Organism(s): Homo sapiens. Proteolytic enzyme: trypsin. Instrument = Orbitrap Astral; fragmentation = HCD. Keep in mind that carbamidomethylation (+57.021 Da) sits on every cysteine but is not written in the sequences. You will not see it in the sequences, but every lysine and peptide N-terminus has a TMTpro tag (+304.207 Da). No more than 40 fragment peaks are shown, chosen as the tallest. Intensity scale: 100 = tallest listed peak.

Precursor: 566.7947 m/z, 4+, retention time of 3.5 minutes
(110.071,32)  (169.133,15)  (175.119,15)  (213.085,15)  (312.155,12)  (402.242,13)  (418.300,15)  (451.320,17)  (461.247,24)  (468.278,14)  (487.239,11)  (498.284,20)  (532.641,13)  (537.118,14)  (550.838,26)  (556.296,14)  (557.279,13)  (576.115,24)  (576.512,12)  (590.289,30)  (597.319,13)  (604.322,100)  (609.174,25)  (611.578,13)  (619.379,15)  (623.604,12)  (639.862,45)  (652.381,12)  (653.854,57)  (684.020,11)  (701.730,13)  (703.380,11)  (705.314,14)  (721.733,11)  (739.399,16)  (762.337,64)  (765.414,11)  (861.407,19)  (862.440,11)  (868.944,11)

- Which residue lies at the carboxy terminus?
  The residue is arginine (R).

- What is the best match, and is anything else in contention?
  {"LPNQTHPDVPVGDESQAR": "99%"}

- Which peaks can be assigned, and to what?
  y1+ at 175.119, y4+ at 461.247, y5+ at 590.289, y6+ at 705.314, y7+ at 762.337, y8+ at 861.407, b1+ at 418.300, b6++ at 498.284, b8++ at 604.322, b9++ at 653.854, int. PD at 213.085, int. PDV at 312.155, immonium H at 110.071

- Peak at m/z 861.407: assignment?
  It is y8+ at m/z 861.407: the last 8 residues (VGDESQAR), charge 1+.

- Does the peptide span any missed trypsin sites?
  No missed cleavages.

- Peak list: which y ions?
  y1, y4, y5, y6, y7 and y8.

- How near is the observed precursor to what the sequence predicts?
  The error is -0.9 ppm, given a calculated m/z of 566.7952.